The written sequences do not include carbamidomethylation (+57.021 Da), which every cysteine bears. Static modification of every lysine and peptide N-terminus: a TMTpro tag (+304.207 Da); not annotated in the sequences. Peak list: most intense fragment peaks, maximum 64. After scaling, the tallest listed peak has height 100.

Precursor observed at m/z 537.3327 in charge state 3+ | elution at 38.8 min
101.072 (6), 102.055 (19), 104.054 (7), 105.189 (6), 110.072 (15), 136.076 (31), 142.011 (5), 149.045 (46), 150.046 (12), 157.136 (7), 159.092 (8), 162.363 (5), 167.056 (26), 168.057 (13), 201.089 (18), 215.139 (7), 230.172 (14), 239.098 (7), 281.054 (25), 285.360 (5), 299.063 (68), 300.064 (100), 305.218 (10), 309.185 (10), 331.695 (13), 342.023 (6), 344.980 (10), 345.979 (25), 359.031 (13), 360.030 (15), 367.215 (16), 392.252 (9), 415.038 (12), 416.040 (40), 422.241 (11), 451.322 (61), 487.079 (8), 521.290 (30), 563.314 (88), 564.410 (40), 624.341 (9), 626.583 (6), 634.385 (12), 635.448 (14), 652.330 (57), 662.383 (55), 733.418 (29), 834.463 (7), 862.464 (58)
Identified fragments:
563.314 → b3
451.322 → y1
862.464 → b6
662.383 → b4
564.410 → y2
733.418 → b5
102.055 → imm E
635.448 → y3
634.385 → a4
305.218 → whole tag
392.252 → b1
Putative IDs:
1) SGNVAELALK (very high, 99%)
Formula: C59[13C]14H126N14[15N]4O21 | Intensity explained: 35% | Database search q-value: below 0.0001

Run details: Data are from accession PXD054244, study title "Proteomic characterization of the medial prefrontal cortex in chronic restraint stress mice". Sample: Mus musculus. Recorded for this sample: material: medial prefrontal cortex. Protease: trypsin. Note that the instrument was Orbitrap Fusion Lumos.